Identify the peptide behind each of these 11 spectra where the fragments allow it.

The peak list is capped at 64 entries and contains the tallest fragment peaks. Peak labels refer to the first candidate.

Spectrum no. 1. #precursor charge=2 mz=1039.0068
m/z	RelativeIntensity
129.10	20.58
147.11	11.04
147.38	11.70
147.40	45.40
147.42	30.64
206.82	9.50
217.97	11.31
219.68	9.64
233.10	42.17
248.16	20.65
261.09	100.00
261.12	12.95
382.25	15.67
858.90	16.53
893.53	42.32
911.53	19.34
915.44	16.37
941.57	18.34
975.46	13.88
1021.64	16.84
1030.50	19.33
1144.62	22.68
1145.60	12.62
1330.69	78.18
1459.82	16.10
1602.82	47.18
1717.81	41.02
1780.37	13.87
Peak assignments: 147.11 is y1 +K; 248.16 is y2 +T; 1144.62 is y9; 1330.69 is y11 +GE; 1602.82 is y14 +SGK; 261.09 is b2 +ME; 858.90 is b15(2+); 915.44 is b16(2+) +I; 129.10 is y1-H2O; 233.10 is a2; 1030.50 is p-NH3(2+)
Best match: MEVDSGKGEGFRPYYITK
Confidence in the match: 0.90
Next best: none found
Modifications: none
Precursor error: +0.2 ppm
Bonds covered: 7 of 17
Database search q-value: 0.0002

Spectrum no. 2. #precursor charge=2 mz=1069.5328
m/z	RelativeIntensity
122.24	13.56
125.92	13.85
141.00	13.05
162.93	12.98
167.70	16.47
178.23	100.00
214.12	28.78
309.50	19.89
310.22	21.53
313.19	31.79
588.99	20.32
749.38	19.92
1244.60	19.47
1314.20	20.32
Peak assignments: 749.38 is y7; 214.12 is b2 +NV; 313.19 is b3 +V
Best match: NVVYTTVQNPAMAPTTAFNV
Confidence in the match: 0.60
Next best: something else, probability 0.40

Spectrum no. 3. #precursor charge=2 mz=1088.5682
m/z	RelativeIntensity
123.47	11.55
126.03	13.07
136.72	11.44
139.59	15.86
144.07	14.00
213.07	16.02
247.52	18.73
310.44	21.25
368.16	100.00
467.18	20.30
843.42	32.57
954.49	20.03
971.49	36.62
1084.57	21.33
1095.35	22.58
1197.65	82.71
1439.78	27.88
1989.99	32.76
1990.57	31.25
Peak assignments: 843.42 is y6; 971.49 is y7 +Q; 1084.57 is y8 +L; 1197.65 is y9 +L; 1439.78 is y11 +EI; 368.16 is b3 +(-17.03)-QQQ
Best match: (-17.03)-QQQLQQEILLQHFQQQR
Confidence in the match: 0.90
Next best: none found
Modifications: cyclisation to pyroglutamate on the N-terminus
Precursor error: +1.5 ppm
Bonds covered: 6 of 16
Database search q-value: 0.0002

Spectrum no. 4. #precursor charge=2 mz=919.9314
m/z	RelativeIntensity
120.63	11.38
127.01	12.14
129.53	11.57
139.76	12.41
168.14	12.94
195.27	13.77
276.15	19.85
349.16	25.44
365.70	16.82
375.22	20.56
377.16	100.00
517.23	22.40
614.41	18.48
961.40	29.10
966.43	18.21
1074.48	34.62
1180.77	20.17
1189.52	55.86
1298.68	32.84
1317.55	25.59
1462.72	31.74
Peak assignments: 276.15 is y2 +EK; 375.22 is y3 +V; 1462.72 is y13; 377.16 is b3 +(-17.03)-QQH; 961.40 is b9; 1074.48 is b10 +I; 1189.52 is b11 +D; 1317.55 is b12 +Q; 349.16 is a3
Best match: (-17.03)-QQHPEDATAIDQFVEK
Confidence in the match: 0.90
Next best: none found
Modifications: cyclisation to pyroglutamate on the N-terminus
Precursor error: -0.0 ppm
Bonds covered: 7 of 15
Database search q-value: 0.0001
Protein match: Zinc finger protein ZPR1-like (LOC113507437, A0A7E5WYZ7)

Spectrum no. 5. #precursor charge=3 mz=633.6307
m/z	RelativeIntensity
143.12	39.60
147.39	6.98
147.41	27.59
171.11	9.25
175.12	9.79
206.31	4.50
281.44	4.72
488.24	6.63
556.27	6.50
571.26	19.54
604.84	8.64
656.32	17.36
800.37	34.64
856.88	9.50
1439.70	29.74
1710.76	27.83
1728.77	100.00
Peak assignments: 175.12 is y1 +R; 556.27 is y9(2+); 656.32 is y11(2+) +SL; 1439.70 is y12 +Q; 800.37 is y13(2+) +C(+57.02); 1728.77 is y14 +E; 171.11 is b2 +GI; 1710.76 is y14-H2O; 143.12 is a2
Best match: GIEC(+57.02)QSLHGDRDQIDR
Confidence in the match: 0.90
Next best: none found
Modifications: carbamidomethylation on C4
Precursor error: +0.1 ppm
Bonds covered: 6 of 15
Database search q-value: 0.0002
Protein match: RNA helicase (LOC113499171, A0A7E5W479)

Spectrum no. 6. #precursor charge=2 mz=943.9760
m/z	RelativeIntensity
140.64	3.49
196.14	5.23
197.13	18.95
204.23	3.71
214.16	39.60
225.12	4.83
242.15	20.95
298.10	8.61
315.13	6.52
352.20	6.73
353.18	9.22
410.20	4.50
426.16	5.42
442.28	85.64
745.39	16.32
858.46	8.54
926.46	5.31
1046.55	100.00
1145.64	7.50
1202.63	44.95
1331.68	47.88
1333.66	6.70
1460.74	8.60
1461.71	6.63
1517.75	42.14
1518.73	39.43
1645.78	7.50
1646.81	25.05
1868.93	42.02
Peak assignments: 442.28 is y4; 745.39 is y7 +STD; 858.46 is y8 +L; 1046.55 is y10 +TS; 1145.64 is y11 +V; 1202.63 is y12 +G; 1331.68 is y13 +E; 1460.74 is y14 +E; 1517.75 is y15 +G; 1645.78 is y16 +Q; 242.15 is b2 +QI; 225.12 is b2-NH3; 352.20 is b3-H2O; 353.18 is b3-NH3; 410.20 is b4-NH3; 214.16 is a2; 315.13 is QGE internal
Best match: QIQGEEGVTSLSTDGPLR
Confidence in the match: 0.99
Next best: none found
Modifications: none
Precursor error: -0.4 ppm
Bonds covered: 10 of 17
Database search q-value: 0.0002
Protein match: ubiquitinyl hydrolase 1 (LOC113498786, A0A7E5W283)

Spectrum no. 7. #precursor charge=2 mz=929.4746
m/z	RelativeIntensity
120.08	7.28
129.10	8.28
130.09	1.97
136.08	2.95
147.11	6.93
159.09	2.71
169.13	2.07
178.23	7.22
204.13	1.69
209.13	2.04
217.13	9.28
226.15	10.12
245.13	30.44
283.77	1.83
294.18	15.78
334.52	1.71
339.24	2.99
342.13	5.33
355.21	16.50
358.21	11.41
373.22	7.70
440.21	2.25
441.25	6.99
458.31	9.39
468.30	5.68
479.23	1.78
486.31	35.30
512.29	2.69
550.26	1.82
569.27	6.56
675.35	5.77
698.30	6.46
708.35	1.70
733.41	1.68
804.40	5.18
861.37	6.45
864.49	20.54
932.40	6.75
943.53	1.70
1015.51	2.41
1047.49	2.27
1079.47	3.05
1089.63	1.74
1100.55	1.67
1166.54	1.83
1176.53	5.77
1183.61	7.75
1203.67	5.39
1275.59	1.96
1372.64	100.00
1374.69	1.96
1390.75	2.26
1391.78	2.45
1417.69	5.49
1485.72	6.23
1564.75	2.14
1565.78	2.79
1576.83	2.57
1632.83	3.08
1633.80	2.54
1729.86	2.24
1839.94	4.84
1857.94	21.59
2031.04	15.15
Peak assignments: 147.11 is y1 +K; 294.18 is y2 +F; 441.25 is y3 +F; 512.29 is y4 +A; 675.35 is y5 +Y; 804.40 is y6 +E; 1047.49 is y8 +NE; 1176.53 is y9 +E; 1275.59 is y10 +V; 1372.64 is y11 +P; 1485.72 is y12 +I; 1729.86 is y14 +PF; 226.15 is b2 +KP; 373.22 is b3 +F; 486.31 is b4 +I; 1183.61 is b10; 1417.69 is b12 +YA; 1564.75 is b13 +F; 129.10 is y1-H2O; 130.09 is y1-NH3; 209.13 is b2-NH3; 355.21 is b3-H2O; 468.30 is b4-H2O; 458.31 is a4; 1857.94 is p; 217.13 is PF-CO internal; 245.13 is PF internal; 358.21 is PFI internal; 440.21 is PVEN internal; 698.30 is PVENEE internal; 120.08 is immonium F; 136.08 is immonium Y
Best match: KPFIPVENEEYAFFK
Confidence in the match: 0.99
Next best: none found
Modifications: none
Precursor error: -0.1 ppm
Bonds covered: 13 of 14
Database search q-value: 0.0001
Protein match: Prostaglandin E synthase 2 (LOC113494009, A0A7E5VI91)

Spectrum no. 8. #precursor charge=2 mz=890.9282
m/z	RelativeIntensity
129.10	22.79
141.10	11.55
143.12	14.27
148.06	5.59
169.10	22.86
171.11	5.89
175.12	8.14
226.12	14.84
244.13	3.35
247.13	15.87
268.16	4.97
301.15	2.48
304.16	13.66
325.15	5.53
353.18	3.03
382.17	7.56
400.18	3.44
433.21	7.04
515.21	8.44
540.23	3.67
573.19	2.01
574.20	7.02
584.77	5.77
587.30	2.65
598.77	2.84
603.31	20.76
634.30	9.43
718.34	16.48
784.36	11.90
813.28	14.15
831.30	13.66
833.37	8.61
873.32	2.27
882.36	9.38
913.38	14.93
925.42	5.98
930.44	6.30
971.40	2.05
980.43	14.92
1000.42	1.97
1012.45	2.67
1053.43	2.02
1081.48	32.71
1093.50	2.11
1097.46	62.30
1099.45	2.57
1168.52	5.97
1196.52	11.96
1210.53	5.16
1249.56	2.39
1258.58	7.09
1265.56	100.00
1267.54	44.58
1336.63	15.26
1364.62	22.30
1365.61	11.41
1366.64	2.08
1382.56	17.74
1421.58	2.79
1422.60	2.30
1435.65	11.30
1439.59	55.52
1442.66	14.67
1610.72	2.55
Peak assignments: 148.06 is y1 +E; 247.13 is y2 +V; 1258.58 is y11; 1442.66 is y13 +PS; 1610.72 is y15 +PA; 171.11 is b2 +AV; 268.16 is b3 +P; 1435.65 is b14; 718.34 is b14(2+); 143.12 is a2
Best match: AVPAPSPHTNQYGDVVE
Confidence in the match: 0.90
Next best: none found
Modifications: none
Precursor error: -0.5 ppm
Bonds covered: 7 of 16
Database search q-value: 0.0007
Protein match: OCIA domain-containing protein 1-like (LOC113504244, A0A7E5WNH0)

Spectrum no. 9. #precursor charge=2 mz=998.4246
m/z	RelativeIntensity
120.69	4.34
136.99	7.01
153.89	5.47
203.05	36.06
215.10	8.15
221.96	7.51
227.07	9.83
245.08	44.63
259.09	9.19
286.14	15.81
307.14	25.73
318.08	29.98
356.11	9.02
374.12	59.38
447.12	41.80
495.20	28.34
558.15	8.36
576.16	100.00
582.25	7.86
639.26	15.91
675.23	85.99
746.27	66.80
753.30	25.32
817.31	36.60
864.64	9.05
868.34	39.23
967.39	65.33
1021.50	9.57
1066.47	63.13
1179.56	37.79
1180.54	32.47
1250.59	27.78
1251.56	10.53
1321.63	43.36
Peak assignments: 307.14 is y2 +C(+57.02)K; 495.20 is y4 +GM; 639.26 is y6 +GS; 753.30 is y7 +N; 868.34 is y8 +D; 967.39 is y9 +V; 1066.47 is y10 +V; 1179.56 is y11 +L; 1250.59 is y12 +A; 1321.63 is y13 +A; 203.05 is b1 +(+42.01)-C(+57.02); 318.08 is b2 +D; 447.12 is b3 +E; 576.16 is b4 +E; 675.23 is b5 +V; 746.27 is b6 +A; 817.31 is b7 +A; 558.15 is b4-H2O; 215.10 is VD internal; 227.07 is DE-H2O internal; 245.08 is DE internal; 259.09 is EE internal; 356.11 is DEE-H2O internal; 374.12 is DEE internal
Best match: (+42.01)-C(+57.02)DEEVAALVVDNGSGMC(+57.02)K
Confidence in the match: 0.99
Next best: none found
Modifications: acetylation on the N-terminus, carbamidomethylation on C1 and carbamidomethylation on C17
Precursor error: -1.9 ppm
Bonds covered: 14 of 17
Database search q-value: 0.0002

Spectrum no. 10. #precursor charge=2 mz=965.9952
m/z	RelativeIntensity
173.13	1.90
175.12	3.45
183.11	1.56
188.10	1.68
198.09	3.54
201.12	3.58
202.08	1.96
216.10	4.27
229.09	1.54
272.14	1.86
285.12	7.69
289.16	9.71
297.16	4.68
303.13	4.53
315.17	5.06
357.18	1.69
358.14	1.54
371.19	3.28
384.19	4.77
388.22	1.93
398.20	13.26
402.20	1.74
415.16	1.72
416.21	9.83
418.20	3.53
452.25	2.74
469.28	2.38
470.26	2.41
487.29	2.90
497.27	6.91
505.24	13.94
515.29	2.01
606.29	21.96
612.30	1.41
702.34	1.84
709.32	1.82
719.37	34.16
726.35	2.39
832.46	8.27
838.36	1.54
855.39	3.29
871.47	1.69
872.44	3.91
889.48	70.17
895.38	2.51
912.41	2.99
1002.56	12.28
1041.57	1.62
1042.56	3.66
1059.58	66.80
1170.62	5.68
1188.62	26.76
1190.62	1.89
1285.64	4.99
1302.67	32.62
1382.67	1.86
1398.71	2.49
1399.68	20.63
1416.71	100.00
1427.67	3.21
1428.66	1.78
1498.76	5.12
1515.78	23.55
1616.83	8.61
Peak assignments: 175.12 is y1 +R; 289.16 is y2 +N; 418.20 is y3 +E; 505.24 is y4 +S; 606.29 is y5 +T; 719.37 is y6 +L; 832.46 is y7 +I; 889.48 is y8 +G; 1002.56 is y9 +I; 1059.58 is y10 +G; 1188.62 is y11 +E; 1302.67 is y12 +N; 1416.71 is y13 +N; 1515.78 is y14 +V; 1616.83 is y15 +T; 201.12 is b2 +LS; 315.17 is b3 +N; 416.21 is b4 +T; 515.29 is b5 +V; 272.14 is y2-NH3; 702.34 is y6-NH3; 871.47 is y8-H2O; 1041.57 is y10-H2O; 1042.56 is y10-NH3; 1170.62 is y11-H2O; 1285.64 is y12-NH3; 1398.71 is y13-H2O; 1399.68 is y13-NH3; 1498.76 is y14-NH3; 183.11 is b2-H2O; 297.16 is b3-H2O; 398.20 is b4-H2O; 497.27 is b5-H2O; 612.30 is b6-NH3; 726.35 is b7-NH3; 855.39 is b8-NH3; 912.41 is b9-NH3; 173.13 is a2; 388.22 is a4; 487.29 is a5; 188.10 is NT-CO internal; 198.09 is NT-H2O internal; 202.08 is SN internal; 216.10 is NT internal; 229.09 is NN internal; 285.12 is SNT-H2O internal; 303.13 is SNT internal; 357.18 is EGIG internal; 358.14 is NNE internal; 402.20 is SNTV internal; 415.16 is NNEG internal
Best match: LSNTVNNEGIGILTSENR
Confidence in the match: 0.99
Next best: none found
Modifications: none
Precursor error: +0.1 ppm
Bonds covered: 16 of 17
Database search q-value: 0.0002
Protein match: Carnitine O-acetyltransferase (LOC113501564, A0A7E5WDR2)

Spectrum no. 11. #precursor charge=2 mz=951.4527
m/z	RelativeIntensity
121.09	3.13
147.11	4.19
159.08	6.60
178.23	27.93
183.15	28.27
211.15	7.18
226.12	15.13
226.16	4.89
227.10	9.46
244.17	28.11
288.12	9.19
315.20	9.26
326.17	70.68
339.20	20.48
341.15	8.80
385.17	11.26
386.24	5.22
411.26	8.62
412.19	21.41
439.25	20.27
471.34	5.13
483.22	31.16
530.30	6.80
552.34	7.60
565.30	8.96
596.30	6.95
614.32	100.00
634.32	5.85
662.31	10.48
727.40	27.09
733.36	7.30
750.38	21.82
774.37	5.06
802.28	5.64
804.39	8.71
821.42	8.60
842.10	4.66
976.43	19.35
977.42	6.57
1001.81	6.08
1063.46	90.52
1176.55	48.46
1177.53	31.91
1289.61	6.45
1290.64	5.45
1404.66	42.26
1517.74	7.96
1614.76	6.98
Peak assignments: 147.11 is y1 +K; 244.17 is y2 +P; 315.20 is y3 +A; 386.24 is y4 +A; 530.30 is y6 +GS; 774.37 is y8 +ED; 976.43 is y10 +SD; 1063.46 is y11 +S; 1176.55 is y12 +L; 1289.61 is y13 +I; 1404.66 is y14 +D; 1517.74 is y15 +I; 1614.76 is y16 +P; 159.08 is b2 +TG; 288.12 is b3 +E; 385.17 is b4 +P; 226.16 is y2-H2O; 750.38 is y15-H2O(2+); 326.17 is PID internal; 439.25 is PIDI internal; 552.34 is PIDIL internal
Best match: TGEPIDILSSDEDGSAAPK
Confidence in the match: 0.99
Next best: none found
Modifications: none
Precursor error: +0.3 ppm
Bonds covered: 14 of 18
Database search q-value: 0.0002
Protein match: Nuclear valosin-containing protein-like (LOC113495566, A0A7E5VP84)

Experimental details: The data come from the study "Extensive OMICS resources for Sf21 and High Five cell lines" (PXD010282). Species listed for the study: Spodoptera frugiperda and Trichoplusia ni. Digestion was done with trypsin. Multiply charged fragments may be listed at their singly charged m/z, since the data were charge-deconvoluted.